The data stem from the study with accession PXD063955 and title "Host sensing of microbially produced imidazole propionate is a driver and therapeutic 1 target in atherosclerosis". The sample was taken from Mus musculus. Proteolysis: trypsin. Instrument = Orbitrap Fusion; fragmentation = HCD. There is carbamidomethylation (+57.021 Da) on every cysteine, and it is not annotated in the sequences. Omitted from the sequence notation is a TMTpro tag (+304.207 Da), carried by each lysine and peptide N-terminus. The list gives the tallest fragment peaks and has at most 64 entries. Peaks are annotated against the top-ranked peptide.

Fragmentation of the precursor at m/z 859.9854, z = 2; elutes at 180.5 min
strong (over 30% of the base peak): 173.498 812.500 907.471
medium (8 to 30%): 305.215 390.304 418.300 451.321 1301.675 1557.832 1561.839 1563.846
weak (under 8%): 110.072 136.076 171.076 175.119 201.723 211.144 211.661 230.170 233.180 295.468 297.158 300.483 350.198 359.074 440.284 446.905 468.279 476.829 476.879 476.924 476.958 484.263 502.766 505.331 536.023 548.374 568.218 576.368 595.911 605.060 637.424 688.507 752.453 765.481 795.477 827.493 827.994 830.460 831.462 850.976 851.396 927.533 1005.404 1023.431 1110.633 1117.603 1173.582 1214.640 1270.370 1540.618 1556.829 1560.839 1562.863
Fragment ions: 175.12 is y1 +R | 812.50 is y7 | 927.53 is y8 +D | 1214.64 is y11 +ASE | 1301.68 is y12 +S | 418.30 is b1 +L | 505.33 is b2 +S | 576.37 is b3 +A | 907.47 is b6 +SED | 1117.60 is b8 +PL | 795.48 is y7-NH3 | 390.30 is a1 | 548.37 is a3 | 850.98 is prec-H2O^2 | 211.14 is int(PL) | 305.22 is cleaved tag
Proposed peptide: LSASEDPLVQSLR
Probability correct: 0.99
Theoretical neutral mass: 1717.9535 Da | Share of listed intensity explained: 46% | Backbone bonds with an ion: 7 of 12 | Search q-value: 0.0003 | Protein match: Lanosterol synthase (Lss, Q8BLN5) | Taxon: Mus musculus | Residues the ladder does not order: S4-E5, P7-L8, V9-L12